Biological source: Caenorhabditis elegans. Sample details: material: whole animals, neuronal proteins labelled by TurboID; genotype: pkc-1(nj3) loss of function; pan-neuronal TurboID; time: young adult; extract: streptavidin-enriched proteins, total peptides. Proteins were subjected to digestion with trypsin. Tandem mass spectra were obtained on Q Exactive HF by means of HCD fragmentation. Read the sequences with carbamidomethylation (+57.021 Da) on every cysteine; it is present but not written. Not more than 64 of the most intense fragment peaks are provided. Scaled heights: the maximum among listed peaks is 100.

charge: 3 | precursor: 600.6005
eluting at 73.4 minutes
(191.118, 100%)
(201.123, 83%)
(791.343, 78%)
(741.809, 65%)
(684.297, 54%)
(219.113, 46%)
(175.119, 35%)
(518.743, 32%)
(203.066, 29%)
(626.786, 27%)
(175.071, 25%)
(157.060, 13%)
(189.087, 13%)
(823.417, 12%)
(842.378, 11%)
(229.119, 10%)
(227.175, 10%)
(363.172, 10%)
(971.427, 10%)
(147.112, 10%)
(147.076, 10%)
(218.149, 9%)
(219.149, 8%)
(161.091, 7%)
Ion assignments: y1 +R 175.12 | y8^2 518.74 | y10^2 +TD 626.79 | y11^2 +D 684.30 | y12^2 +D 741.81 | y13^2 +V 791.34 | b2 +AF 219.11 | a2 191.12
Shortlist:
1) AFVDDTDTETMRNER [90%]
Formula: C72H114N22O30S
Precursor error: +0.3 ppm
Share of listed intensity explained: 62%
Cleavages seen: 6 of 14
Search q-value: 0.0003
From protein: glutamate--tRNA ligase (ears-1, Q23315)
Protein positions: 285-299
Organism: Caenorhabditis elegans
Observed mass: 1798.780 Da
Order not fixed by the main ion series: A1-F2, T6-D7, T8-E14